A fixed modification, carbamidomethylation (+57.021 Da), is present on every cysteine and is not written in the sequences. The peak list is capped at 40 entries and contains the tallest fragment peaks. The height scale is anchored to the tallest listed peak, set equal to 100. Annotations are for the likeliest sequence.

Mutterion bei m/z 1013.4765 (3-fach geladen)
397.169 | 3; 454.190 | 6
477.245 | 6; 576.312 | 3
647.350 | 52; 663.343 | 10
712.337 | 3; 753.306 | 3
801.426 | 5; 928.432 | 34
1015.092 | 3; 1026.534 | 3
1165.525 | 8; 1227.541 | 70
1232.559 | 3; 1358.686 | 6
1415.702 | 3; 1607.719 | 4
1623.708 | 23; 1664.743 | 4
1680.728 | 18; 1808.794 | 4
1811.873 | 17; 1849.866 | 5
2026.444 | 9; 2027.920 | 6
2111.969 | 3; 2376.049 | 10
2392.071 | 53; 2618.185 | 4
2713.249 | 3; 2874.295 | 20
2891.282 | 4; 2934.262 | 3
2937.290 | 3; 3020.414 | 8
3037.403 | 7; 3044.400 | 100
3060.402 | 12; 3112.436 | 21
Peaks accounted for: [(928.432, "y10"), (1227.541, "y13"), (1623.708, "y17"), (1680.728, "y18"), (1808.794, "y19"), (2392.071, "y25"), (576.312, "b7"), (647.350, "b8"), (801.426, "b10"), (1026.534, "b12"), (1358.686, "b15"), (1415.702, "b16"), (1811.873, "b20"), (397.169, "internal-PP[Oxidation]GE"), (477.245, "internal-PGPPGA")]
Top hit: GLPGPPGAPGPQGFQGPP[Oxidation]GEP[Oxidation]GEP[Oxidation]GGSGPMGPR
Assignment confidence: 35%
Measured neutral mass: 3037.408 Da

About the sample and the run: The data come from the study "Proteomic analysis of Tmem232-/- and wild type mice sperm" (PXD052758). Source species: Mus musculus. Sample conditions: material: sperm from caudal epididymis; time: 8 weeks old; multiplexed genotypes: Tmem232 knockout and wild type. Digestion: trypsin. These spectra were measured on timsTOF Pro. Multiply charged fragments may be listed at their singly charged m/z, since the data were charge-deconvoluted.